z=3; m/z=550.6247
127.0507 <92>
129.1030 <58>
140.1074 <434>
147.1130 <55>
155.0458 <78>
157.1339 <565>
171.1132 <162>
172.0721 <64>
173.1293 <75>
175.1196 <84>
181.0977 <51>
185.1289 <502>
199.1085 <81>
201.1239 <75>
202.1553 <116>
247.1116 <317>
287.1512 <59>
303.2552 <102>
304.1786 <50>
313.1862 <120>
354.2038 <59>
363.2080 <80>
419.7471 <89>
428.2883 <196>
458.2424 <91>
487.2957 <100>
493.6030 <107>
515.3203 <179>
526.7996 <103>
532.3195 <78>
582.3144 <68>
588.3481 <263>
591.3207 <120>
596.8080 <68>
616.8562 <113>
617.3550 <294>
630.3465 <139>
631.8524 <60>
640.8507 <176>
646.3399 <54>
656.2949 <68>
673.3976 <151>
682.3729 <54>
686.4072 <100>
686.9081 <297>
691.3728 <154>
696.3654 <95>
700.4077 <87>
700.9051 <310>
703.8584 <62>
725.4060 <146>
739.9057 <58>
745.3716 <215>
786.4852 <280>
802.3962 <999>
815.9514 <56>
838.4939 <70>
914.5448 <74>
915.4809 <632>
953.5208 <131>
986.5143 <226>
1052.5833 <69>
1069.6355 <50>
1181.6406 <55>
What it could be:
- GNPTVEVDLHTAK(+56.03)GR - 80%
Observed mass: 1648.852 Da
Marked peaks: {"155.0458": "b2-NH3", "172.0721": "b2", "175.1196": "y1", "313.1862": "int AK(+56.03)G", "354.2038": "y6-H2O²⁺", "363.2080": "y6²⁺", "419.7471": "y7²⁺", "487.2957": "y4", "493.6030": "y13³⁺", "526.7996": "y9²⁺", "582.3144": "y10-H2O²⁺", "588.3481": "y5", "591.3207": "y10²⁺", "631.8524": "y11-H2O²⁺", "640.8507": "y11²⁺", "682.3729": "y12-H2O²⁺", "691.3728": "y12²⁺", "725.4060": "y6", "739.9057": "y13²⁺", "838.4939": "y7", "953.5208": "y8", "1052.5833": "y9", "1181.6406": "y10"}

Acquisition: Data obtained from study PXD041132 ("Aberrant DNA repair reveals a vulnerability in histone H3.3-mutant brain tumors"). Source organism: Homo sapiens. Experimental condition: strain: U2OS; material: cells (histone gel bands from total extract). Protease used: trypsin. Measured on Q Exactive HF (HCD).